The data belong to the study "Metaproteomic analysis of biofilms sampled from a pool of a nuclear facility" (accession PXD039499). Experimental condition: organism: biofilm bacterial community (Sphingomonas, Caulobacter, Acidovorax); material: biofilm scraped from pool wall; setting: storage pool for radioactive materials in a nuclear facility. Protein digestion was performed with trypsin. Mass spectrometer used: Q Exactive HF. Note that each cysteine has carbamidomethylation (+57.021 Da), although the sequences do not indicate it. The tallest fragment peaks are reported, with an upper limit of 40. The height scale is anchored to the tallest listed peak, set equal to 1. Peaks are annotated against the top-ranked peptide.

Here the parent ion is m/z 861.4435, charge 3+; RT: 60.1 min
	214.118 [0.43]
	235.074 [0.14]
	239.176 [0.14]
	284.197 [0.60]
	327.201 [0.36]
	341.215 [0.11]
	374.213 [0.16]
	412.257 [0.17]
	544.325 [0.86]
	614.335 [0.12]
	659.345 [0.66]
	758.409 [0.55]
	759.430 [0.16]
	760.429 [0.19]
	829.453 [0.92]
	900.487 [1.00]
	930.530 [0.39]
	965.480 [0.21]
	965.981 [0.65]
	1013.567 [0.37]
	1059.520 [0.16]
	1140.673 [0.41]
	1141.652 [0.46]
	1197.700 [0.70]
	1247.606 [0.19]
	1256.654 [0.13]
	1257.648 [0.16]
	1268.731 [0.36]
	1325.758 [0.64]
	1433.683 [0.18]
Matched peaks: y3 (374.213), y5 (544.325), y6 (659.345), y7 (758.409), y8 (829.453), y9 (900.487), y10 (1013.567), y13 (1256.654), b2 (214.118), b3 (327.201), b5 (614.335), y13 M+1 (1257.648)
Assignment: VNLWTGASTGPELDGALAAVDGIAQR
Probability: 90%
Runners-up: none in contention
Chemical formula: C112H180N32O38
Calculated monoisotopic mass: 2581.3136 Da
Mass error: -1.9 ppm
Intensity explained: 49%
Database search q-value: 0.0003
Measured neutral mass: 2581.309 Da